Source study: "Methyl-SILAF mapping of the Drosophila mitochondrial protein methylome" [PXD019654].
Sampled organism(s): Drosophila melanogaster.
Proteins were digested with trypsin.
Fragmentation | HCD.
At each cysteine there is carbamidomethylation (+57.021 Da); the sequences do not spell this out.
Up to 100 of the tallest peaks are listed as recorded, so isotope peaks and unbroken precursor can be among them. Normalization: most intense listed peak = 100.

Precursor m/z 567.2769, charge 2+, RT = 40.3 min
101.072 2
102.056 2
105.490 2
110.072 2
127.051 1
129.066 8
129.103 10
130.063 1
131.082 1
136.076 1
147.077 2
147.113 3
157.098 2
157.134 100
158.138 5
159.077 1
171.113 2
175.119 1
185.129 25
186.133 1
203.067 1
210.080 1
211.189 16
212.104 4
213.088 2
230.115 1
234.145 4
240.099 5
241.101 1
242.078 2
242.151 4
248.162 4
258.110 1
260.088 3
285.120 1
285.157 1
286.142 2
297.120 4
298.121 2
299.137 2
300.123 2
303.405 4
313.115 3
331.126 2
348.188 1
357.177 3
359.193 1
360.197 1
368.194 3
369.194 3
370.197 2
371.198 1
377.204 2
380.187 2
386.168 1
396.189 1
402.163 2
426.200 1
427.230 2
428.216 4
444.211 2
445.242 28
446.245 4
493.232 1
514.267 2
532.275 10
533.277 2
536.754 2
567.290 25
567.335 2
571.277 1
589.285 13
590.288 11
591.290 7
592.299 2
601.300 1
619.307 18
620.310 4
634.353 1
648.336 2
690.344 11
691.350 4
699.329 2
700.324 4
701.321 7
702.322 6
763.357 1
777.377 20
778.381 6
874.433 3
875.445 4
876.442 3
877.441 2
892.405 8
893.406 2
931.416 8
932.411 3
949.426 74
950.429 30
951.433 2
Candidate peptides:
  AIGDSASSPNSK 99%
Molecular formula: C45H76N14O20
Theoretical neutral mass: 1132.5360 Da
Error: +2.8 ppm
Intensity explained: 69%
Cleavages seen: 10 of 11
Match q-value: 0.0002
Protein: Sulfide:quinone oxidoreductase, mitochondrial (Sqor, Q9VZF6)
Location: 336-347
Organism: Drosophila melanogaster
Peptide ends: one end was not made by the enzyme
Stretches of unproven order: A1-I2
Labelled peaks:
147.113 y1+
234.145 y2+
348.188 y3+
445.242 y4+
532.275 y5+
619.307 y6+
690.344 y7+
777.377 y8+
892.405 y9+
949.426 y10+
185.129 b2+
242.151 b3+
357.177 b4+
444.211 b5+
129.103 y1-H2O+
427.230 y4-H2O+
428.216 y4-NH3+
514.267 y5-H2O+
601.300 y6-H2O+
380.187 y8-H2O++
931.416 y10-H2O+
426.200 b5-H2O+
157.134 a2+
131.082 SA-CO internal
159.077 SA internal
171.113 IG internal
203.067 DS internal
212.104 PN internal
242.078 GDS-H2O internal
260.088 GDS internal
286.142 IGD internal
299.137 SPN internal
331.126 GDSA internal
386.168 SSPN internal
158.138 a2+ isotope
186.133 b2+ isotope
446.245 y4+ isotope
533.277 y5+ isotope
620.310 y6+ isotope
691.350 y7+ isotope
778.381 y8+ isotope
893.406 y9+ isotope
932.411 y10-H2O+ isotope
950.429 y10+ isotope
951.433 y10+ 2nd isotope